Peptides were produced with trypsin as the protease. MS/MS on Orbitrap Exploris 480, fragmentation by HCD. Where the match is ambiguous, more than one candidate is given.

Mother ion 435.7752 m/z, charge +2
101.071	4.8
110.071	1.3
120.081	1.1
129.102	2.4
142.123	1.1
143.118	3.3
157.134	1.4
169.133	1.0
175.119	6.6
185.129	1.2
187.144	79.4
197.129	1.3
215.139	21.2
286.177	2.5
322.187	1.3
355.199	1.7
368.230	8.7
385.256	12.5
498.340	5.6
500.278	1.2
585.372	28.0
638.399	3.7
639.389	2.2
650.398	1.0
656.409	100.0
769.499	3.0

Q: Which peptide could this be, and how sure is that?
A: TLASLPLR (confident)

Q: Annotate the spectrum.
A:
| m/z | ion |
|---|---|
| 175.119 | y(1)+ |
| 385.256 | y(3)+ |
| 498.340 | y(4)+ |
| 585.372 | y(5)+ |
| 656.409 | y(6)+ |
| 769.499 | y(7)+ |
| 215.139 | b(2)+ |
| 286.177 | b(3)+ |
| 368.230 | y(3)-NH3+ |
| 638.399 | y(6)-H2O+ |
| 639.389 | y(6)-NH3+ |
| 197.129 | b(2)-H2O+ |
| 355.199 | b(4)-H2O+ |
| 187.144 | a(2)+ |
| 157.134 | int. LA-CO |
| 185.129 | int. LA |

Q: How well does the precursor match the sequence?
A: Taking 435.7740 as the calculated m/z, the error equals +2.7 ppm.

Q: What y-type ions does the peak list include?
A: y1, y3, y4, y5, y6 and y7.

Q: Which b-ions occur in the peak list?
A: b2 and b3.

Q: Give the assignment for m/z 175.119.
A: It is y(1)+ at m/z 175.119: the last residue (R), charge 1+.